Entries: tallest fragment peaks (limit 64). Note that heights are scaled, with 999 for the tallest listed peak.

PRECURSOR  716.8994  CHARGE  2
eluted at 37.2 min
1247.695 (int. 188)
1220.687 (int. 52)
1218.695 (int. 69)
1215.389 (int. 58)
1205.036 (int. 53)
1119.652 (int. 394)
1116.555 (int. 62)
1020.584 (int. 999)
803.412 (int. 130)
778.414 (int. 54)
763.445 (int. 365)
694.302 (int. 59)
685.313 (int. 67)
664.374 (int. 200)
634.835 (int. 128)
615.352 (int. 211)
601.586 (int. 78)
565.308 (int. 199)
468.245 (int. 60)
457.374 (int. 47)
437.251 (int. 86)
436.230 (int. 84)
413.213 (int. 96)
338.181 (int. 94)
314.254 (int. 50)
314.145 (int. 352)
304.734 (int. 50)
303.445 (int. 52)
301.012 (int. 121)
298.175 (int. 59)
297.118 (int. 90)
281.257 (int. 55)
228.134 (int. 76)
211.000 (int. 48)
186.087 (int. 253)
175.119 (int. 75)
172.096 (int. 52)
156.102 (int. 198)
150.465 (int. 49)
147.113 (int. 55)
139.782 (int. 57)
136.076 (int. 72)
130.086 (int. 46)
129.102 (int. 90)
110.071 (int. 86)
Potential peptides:
1) GQQVGK(+72.02)VVQVYR | 90%
Chemical formula: C63H105N19O19
Error: +0.6 ppm
Bonds covered: 9 of 11
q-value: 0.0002
Neutral mass: 1431.784 Da
Order not shown by the fragments: G1-Q2, G5-K6
What each peak is: {"imm(Y)": 136.076, "y1": 175.119, "b2": 186.087, "int(QV)": 228.134, "b3-NH3": 297.118, "b3": 314.145, "y2": 338.181, "b4": 413.213, "y3": 437.251, "y4": 565.308, "y5": 664.374, "y6": 763.445, "y8": 1020.584, "y9": 1119.652}

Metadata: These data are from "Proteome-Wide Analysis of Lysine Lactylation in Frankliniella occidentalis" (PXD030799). The material is from Frankliniella sp. BIOUG14947-G11. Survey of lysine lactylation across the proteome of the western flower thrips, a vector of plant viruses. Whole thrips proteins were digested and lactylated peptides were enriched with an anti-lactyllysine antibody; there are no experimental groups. Whole thrips ground in liquid nitrogen, urea lysis, TCA precipitation, trypsin digestion, anti-L-lactyllysine antibody immunoaffinity enrichment; nanoLC reversed-phase C18, 60 min gradient, Orbitrap data-dependent MS/MS (HCD). Recorded for this sample: material: whole insect; extract: anti-lactyllysine immunoaffinity enrichment. Proteins were proteolysed with trypsin. Mass spectrometer: Q Exactive HF. Fragmentation method: HCD.